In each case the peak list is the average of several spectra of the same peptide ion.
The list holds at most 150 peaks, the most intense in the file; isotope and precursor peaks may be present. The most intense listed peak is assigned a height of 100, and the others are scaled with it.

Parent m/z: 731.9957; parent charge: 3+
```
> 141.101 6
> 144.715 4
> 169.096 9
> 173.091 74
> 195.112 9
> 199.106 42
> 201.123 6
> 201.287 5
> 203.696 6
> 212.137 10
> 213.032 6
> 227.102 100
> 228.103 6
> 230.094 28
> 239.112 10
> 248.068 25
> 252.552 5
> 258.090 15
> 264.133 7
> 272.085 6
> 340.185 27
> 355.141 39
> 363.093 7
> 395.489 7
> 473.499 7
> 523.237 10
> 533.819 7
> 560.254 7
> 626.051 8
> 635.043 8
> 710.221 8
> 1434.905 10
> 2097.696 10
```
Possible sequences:
  SC(cam)DKTHTC(cam)PPC(cam)PAPELLGGP	60%
Assigned peaks:
173.091,y2
248.068,b2
363.093,b3

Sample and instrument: Fragmented using HCD.